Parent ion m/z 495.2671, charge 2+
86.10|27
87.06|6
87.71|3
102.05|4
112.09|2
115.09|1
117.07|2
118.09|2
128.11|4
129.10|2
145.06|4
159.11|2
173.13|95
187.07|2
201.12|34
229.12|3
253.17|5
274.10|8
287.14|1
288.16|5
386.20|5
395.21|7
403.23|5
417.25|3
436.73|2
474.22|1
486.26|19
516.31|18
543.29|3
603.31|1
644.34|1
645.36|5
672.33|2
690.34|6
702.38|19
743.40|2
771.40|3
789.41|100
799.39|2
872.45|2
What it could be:
1. SLSGELREV, 0.99
Modified residues: none
Monoisotopic mass: 988.5189 Da
Precursor error: +0.7 ppm
Share of listed intensity explained: 90%
Backbone bonds with an ion: 7 of 8
Observed mass: 988.520 Da
Order taken from the database: S1-L2
Fragment assignments:
  86.10 L/I immonium
  102.05 E immonium
  112.09 R-NH3 immonium
  117.07 internal-SG-CO
  118.09 y(1)
  145.06 internal-SG
  173.13 a(2)
  187.07 internal-GE
  201.12 b(2)
  229.12 y(2)-H2O
  274.10 internal-SGE
  288.16 b(3)
  386.20 y(3)-NH3
  395.21 y(7)^2+
  403.23 y(3)
  436.73 b(8)^2+
  474.22 b(5)
  486.26 p-H2O^2+
  516.31 y(4)
  645.36 y(5)
  702.38 y(6)
  743.40 b(7)
  771.40 y(7)-H2O
  789.41 y(7)
  872.45 b(8)

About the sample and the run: The sample was taken from Homo sapiens. Sample details: run type: fraction series; strain: SK-N-MC expressing HLA-A*02:01; material: cells; health: Ewing sarcoma; treatment: interferon gamma; dose: 100 IU/mL; time: 24 h; extract: HLA class I peptides (bb7.2 immunoprecipitation); fraction: 9. Proteolytic digestion was not part of the sample preparation. The measurements used Orbitrap Fusion as the mass spectrometer and HCD for fragmentation.